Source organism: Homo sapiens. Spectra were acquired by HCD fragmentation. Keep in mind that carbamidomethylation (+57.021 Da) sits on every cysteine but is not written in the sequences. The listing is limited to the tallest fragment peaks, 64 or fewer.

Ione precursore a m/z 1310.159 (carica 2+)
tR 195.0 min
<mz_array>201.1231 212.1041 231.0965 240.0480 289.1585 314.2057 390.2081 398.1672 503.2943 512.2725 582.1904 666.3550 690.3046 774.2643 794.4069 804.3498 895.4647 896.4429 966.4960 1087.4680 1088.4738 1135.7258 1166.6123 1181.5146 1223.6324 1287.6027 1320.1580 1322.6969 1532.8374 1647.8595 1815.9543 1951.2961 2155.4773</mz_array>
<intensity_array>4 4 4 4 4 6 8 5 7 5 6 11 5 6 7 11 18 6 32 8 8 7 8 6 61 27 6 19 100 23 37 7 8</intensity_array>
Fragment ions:
201.12,b2
212.10,internal-NP
289.16,y2
314.21,b3
390.21,y3
398.17,internal-NPAD
503.29,y4
512.27,b5-H2O
666.36,y5
690.30,b6
794.41,y6
804.35,b7
895.46,y7
966.50,y8
1087.47,b10
1088.47,b10 M+1
1166.61,y10
1223.63,y11
1322.70,y12
1532.84,y14
1647.86,y15
1815.95,y17
Best candidate: SLLTDCNPADPLVGSIATQYLTNR
Reliability: 99%
Competing matches: none
Mods: only the fixed ones; Molecular formula: C112H183N31O39S; Backbone bonds with an ion: 16 of 23; Taxon: Homo sapiens; Observed mass: 2618.303 Da; Residues whose order the peaks leave open: S1-L2, T4-C6, P8-A9, P11-L12, S15-I16, N23-R24